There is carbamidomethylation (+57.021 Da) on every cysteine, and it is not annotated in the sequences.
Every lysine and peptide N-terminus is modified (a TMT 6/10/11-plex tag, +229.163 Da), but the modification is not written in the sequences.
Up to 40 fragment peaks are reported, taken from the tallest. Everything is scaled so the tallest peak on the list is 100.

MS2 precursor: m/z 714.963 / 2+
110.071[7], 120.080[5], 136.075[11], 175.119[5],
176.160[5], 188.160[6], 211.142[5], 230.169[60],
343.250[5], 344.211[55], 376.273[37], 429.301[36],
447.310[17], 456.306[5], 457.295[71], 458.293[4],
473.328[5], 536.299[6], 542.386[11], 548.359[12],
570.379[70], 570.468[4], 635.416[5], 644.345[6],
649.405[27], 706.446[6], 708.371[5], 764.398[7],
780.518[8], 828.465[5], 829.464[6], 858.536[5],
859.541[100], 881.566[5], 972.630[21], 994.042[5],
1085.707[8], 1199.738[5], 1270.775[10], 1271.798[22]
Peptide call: NILPITTAK (confidence 99%)
Modified residues: only the fixed ones
Intensity explained: 78%
Bond coverage: 7 of 8
From protein: Terminal uridylyl transferase 4 (ZCCHC11, A0A8V1A0M0)
Protein's organism: Gallus gallus
Stretches of unproven order: P4-I5
Assigned peaks:
m/z 376.273: y1
m/z 447.310: y2
m/z 548.359: y3
m/z 649.405: y4
m/z 859.541: y6
m/z 972.630: y7
m/z 1085.707: y8
m/z 344.211: b1
m/z 457.295: b2
m/z 570.379: b3
m/z 780.518: b5
m/z 881.566: b6
m/z 429.301: a2
m/z 542.386: a3
m/z 706.446: precursor-NH3++
m/z 211.142: internal LP
m/z 230.169: whole tag

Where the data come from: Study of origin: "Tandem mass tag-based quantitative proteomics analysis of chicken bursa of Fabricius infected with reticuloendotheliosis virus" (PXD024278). The analysed material came from Gallus gallus. Sample conditions: strain: specific-pathogen-free chicken; material: bursa of Fabricius; fraction: 5. Protein cleavage by trypsin. MS instrument: Q Exactive Plus | fragmentation: HCD.